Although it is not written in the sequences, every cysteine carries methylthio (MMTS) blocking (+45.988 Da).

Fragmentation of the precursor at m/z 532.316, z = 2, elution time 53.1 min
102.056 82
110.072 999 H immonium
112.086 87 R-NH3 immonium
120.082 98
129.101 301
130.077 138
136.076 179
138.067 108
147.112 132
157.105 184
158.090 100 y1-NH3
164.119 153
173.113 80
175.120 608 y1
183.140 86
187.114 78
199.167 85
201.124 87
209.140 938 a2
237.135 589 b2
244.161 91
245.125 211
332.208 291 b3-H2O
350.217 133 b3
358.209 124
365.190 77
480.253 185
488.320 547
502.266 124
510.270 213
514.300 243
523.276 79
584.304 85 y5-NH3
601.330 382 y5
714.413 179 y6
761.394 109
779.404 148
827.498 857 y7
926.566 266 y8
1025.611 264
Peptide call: HVLLPITDR
Assignment confidence: very strong, 99%
Formula: C48H82N14O13
Monoisotopic mass: 1062.6186 Da
Share of listed intensity explained: 57%
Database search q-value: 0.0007
Observed mass: 1062.617 Da
Stretches of unproven order: P5-D8

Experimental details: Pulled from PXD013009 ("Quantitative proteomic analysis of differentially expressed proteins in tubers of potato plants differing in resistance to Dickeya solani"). The analysed material came from Solanum tuberosum. The study compares tuber proteomes of potato cultivars and diploid Solanum hybrid clones that are highly resistant or susceptible to the soft-rot bacterium Dickeya solani. Tubers were wounded and inoculated with bacteria, mock-inoculated with water, or left intact, and sampled 8 hours later for label-free proteomics. Sample details: material: tuber tissue. Digest: trypsin. MS/MS acquired on Q Exactive.